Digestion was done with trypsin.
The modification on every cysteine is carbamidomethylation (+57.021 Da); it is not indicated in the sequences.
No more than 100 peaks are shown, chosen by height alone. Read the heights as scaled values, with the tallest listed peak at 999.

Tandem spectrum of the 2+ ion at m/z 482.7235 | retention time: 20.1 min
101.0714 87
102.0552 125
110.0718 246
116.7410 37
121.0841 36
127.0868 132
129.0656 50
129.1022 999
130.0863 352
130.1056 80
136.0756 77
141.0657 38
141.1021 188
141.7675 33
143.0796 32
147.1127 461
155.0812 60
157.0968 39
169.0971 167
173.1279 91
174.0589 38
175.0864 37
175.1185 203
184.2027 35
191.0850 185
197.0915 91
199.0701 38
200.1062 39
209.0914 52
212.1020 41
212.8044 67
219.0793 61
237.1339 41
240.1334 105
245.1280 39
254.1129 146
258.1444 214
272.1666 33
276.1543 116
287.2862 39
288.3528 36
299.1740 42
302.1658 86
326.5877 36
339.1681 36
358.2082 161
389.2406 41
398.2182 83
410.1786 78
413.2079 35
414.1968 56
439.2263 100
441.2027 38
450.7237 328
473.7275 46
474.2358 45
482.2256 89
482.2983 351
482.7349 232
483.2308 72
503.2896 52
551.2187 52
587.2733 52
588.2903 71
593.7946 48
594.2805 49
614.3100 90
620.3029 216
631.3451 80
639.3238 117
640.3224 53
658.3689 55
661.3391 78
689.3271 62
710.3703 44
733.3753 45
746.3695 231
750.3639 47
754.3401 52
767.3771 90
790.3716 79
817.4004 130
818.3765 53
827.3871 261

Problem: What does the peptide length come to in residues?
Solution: Length: 8 residues.

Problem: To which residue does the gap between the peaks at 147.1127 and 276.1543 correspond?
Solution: The step is 129.0416; glutamate (E) has residue mass 129.0426 and matches it.

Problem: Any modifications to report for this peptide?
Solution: The answer is yes: oxidation on M1.

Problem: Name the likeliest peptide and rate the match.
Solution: M(ox)ADQNLEK
Probability correct: 99%
Also possible: none in contention

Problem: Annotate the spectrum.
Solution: 101.0714 imm Q; 102.0552 imm E; 129.1022 y1-H2O; 130.0863 y1-NH3; 130.1056 y1-H2O isotope; 147.1127 y1; 155.0812 b2-CH4SO; 191.0850 a2; 219.0793 b2; 258.1444 y2-H2O; 276.1543 y2; 389.2406 y3; 450.7237 prec-CH4SO 2+; 473.7275 prec-H2O 2+; 503.2896 y4; 614.3100 y5-NH3; 631.3451 y5; 746.3695 y6; 754.3401 b7-CH4SO; 817.4004 y7